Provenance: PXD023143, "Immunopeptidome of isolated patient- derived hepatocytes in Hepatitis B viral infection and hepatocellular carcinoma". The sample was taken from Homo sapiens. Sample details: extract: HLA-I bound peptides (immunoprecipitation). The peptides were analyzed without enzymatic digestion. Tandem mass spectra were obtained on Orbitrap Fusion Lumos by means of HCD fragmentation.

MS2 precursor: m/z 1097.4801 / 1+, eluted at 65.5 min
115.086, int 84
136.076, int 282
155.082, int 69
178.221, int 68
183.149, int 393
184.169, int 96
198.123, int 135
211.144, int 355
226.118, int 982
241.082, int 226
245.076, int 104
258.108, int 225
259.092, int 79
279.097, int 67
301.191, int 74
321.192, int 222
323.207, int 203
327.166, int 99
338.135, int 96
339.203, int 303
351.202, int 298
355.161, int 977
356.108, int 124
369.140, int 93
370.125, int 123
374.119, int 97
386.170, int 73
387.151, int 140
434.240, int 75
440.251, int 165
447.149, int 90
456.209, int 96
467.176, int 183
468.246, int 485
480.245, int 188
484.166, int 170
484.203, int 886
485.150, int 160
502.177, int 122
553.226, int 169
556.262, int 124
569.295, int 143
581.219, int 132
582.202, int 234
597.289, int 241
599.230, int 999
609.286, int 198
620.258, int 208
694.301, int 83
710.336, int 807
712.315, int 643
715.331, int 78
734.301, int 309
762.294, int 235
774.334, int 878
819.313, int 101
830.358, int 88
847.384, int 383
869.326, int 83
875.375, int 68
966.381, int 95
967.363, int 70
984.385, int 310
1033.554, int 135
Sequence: LPQEEDYGF [0.99]
Modified residues: none | Formula: C50H68N10O18 | Theoretical neutral mass: 1096.4713 Da | Error: +1.4 ppm | Matched intensity: 51% | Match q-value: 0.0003 | From protein: Phosphatidylinositol 3,4,5-trisphosphate-dependent Rac exchanger 1 protein (PREX1, Q8TCU6) | Protein's organism: Homo sapiens | Precursor neutral mass: 1096.473 Da
Fragment assignments: 136.08 = imm. Y | 183.15 = a2 | 211.14 = b2 | 339.20 = b3 | 355.16 = int PQE | 356.11 = int EED-H2O | 369.14 = int QEE-H2O | 374.12 = int EED | 386.17 = y3 | 387.15 = int QEE | 440.25 = a4 | 468.25 = b4 | 484.20 = int PQEE | 502.18 = int QEED | 569.30 = a5 | 597.29 = b5 | 599.23 = int PQEED | 694.30 = b6-H2O | 712.32 = b6 | 762.29 = int PQEEDY | 847.38 = a7 | 869.33 = y7-H2O | 875.38 = b7 | 966.38 = y8-H2O | 967.36 = y8-NH3 | 984.39 = y8